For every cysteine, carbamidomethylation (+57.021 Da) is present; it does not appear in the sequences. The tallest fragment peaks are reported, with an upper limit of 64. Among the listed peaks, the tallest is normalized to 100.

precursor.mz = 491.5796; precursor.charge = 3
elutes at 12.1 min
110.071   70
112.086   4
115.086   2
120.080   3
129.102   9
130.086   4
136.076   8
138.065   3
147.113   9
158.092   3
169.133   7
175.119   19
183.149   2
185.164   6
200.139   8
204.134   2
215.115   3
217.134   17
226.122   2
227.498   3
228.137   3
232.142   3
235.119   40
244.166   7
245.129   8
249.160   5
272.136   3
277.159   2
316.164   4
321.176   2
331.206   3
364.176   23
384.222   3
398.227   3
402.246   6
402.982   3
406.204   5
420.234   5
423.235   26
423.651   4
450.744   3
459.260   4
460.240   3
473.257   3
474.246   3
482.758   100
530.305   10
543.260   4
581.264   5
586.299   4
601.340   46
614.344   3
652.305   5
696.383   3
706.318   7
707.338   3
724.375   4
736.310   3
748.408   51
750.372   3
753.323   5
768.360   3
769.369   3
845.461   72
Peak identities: 112.09 R-NH3 immonium; 136.08 Y immonium; 158.09 y1-NH3; 175.12 y1; 581.26 y5; 652.31 y6; 696.38 a7; 707.34 b7-NH3; 724.38 b7
Top hit: ADANRPVPAGGEYR
Match probability: 90%
Could also be: none found
Formula: C62H97N21O21
Monoisotopic mass: 1471.7168 Da
Precursor error: +0.1 ppm
Share of listed intensity explained: 8%
Cleavages seen: 4 of 13
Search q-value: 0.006
Measured neutral mass: 1471.717 Da

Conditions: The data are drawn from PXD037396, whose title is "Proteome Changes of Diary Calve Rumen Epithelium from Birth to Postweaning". The sample was sourced from Bos taurus. Recorded for this sample: strain: Holstein; material: rumen epithelium. Proteins were proteolysed with trypsin. MS2 spectra: HCD, acquired on Q Exactive HF.